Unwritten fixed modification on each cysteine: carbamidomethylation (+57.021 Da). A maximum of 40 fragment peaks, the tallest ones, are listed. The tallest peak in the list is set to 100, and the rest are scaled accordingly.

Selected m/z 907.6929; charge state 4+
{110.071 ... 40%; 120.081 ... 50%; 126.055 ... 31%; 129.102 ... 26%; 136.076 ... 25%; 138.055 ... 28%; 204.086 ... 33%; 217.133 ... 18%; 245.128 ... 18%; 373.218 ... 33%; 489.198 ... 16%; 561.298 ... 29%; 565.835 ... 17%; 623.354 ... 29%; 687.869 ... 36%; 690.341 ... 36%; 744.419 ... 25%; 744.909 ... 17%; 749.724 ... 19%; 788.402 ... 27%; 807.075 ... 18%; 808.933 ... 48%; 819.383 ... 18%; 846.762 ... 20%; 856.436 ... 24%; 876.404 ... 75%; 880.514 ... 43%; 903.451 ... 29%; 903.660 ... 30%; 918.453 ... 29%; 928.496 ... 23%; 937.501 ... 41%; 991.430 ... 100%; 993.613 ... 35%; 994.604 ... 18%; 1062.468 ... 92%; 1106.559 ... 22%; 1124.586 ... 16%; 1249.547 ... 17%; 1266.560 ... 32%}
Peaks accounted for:
ion	m/z
y3	373.218
y5	561.298
y6	690.341
y7	819.383
y8	876.404
y9	991.430
y10	1062.468
y12	1266.560
y22++	1249.547
b8	880.514
b9	993.613
b10++	565.835
b11++	623.354
b12++	687.869
b13++	744.419
b14++	808.933
b16++	937.501
b19+++	749.724
b21+++	807.075
b16-H2O++	928.496
internal-PF-CO	217.133
internal-PF	245.128
internal-PFED	489.198
immonium H	110.071
immonium F	120.081
b13++ M+1	744.909
b9 M+1	994.604
Call: LLRPSLAELHDELEKEPFEDGFAN(deam)GEESTPTR
How sure: 99%
Formula: C158H243N41O57; Monoisotopic mass: 3626.7377 Da; Precursor mass error: +1.3 ppm; Intensity explained: 74%; Cleavages seen: 18 of 31; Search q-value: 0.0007; Observed mass: 3626.742 Da; Stretches of unproven order: L1-E8, K15-E16, P17-E19, S28-T29, P30-R32

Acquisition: The study covers Mus musculus and Rattus norvegicus. Conditions of this sample: material: brain membrane fraction; treatment: none (input membranes); method: Q Exactive HF-X, HCD top25. enzyme=trypsin. The data were collected using HCD fragmentation.